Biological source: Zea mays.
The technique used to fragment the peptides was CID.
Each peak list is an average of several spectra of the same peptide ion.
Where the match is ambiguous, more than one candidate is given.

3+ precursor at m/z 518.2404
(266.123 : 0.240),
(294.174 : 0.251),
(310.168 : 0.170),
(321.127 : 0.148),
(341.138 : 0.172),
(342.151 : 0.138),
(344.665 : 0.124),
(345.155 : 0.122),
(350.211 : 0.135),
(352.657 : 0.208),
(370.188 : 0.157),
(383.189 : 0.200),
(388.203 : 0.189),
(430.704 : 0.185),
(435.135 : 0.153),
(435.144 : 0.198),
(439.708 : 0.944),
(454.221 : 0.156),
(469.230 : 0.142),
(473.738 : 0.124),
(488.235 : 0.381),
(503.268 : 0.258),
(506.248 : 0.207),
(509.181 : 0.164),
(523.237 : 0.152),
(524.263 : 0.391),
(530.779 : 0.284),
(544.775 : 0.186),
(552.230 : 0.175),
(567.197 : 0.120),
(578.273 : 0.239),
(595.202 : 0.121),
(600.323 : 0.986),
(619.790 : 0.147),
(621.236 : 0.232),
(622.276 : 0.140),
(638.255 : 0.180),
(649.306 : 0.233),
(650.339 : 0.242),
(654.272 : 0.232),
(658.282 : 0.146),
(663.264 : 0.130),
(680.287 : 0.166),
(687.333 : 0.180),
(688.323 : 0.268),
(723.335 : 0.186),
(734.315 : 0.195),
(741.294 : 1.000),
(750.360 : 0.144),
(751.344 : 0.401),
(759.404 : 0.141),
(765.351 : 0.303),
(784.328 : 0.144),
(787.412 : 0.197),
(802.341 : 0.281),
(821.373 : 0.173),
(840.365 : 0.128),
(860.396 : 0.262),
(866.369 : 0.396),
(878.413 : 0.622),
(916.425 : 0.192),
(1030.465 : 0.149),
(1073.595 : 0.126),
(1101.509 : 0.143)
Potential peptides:
1) WQHADLDYETFK: 0.99
PTMs: none
Elemental formula: C72H97N17O22
Cleavages seen: 8 of 11
Order taken from the database: W1-Q2, E9-T10, F11-K12
Ion assignments:
(266.123 : 0.240) (unassigned),
(294.174 : 0.251) (y2),
(310.168 : 0.170) (unassigned),
(321.127 : 0.148) (unassigned),
(341.138 : 0.172) (unassigned),
(342.151 : 0.138) (unassigned),
(344.665 : 0.124) (unassigned),
(345.155 : 0.122) (unassigned),
(350.211 : 0.135) (unassigned),
(352.657 : 0.208) (unassigned),
(370.188 : 0.157) (unassigned),
(383.189 : 0.200) (unassigned),
(388.203 : 0.189) (unassigned),
(430.704 : 0.185) (unassigned),
(435.135 : 0.153) (unassigned),
(435.144 : 0.198) (unassigned),
(439.708 : 0.944) (unassigned),
(454.221 : 0.156) (unassigned),
(469.230 : 0.142) (unassigned),
(473.738 : 0.124) (unassigned),
(488.235 : 0.381) (unassigned),
(503.268 : 0.258) (unassigned),
(506.248 : 0.207) (y4-18),
(509.181 : 0.164) (internal DYET),
(523.237 : 0.152) (b4),
(524.263 : 0.391) (y4),
(530.779 : 0.284) (unassigned),
(544.775 : 0.186) (unassigned),
(552.230 : 0.175) (unassigned),
(567.197 : 0.120) (unassigned),
(578.273 : 0.239) (unassigned),
(595.202 : 0.121) (unassigned),
(600.323 : 0.986) (unassigned),
(619.790 : 0.147) (y10^2+),
(621.236 : 0.232) (b5-17),
(622.276 : 0.140) (unassigned),
(638.255 : 0.180) (b5),
(649.306 : 0.233) (unassigned),
(650.339 : 0.242) (unassigned),
(654.272 : 0.232) (unassigned),
(658.282 : 0.146) (unassigned),
(663.264 : 0.130) (unassigned),
(680.287 : 0.166) (unassigned),
(687.333 : 0.180) (y5),
(688.323 : 0.268) (unassigned),
(723.335 : 0.186) (unassigned),
(734.315 : 0.195) (b6-17),
(741.294 : 1.000) (unassigned),
(750.360 : 0.144) (unassigned),
(751.344 : 0.401) (b6),
(759.404 : 0.141) (unassigned),
(765.351 : 0.303) (unassigned),
(784.328 : 0.144) (y6-18),
(787.412 : 0.197) (unassigned),
(802.341 : 0.281) (y6),
(821.373 : 0.173) (unassigned),
(840.365 : 0.128) (unassigned),
(860.396 : 0.262) (unassigned),
(866.369 : 0.396) (b7),
(878.413 : 0.622) (unassigned),
(916.425 : 0.192) (unassigned),
(1030.465 : 0.149) (y8),
(1073.595 : 0.126) (unassigned),
(1101.509 : 0.143) (y9)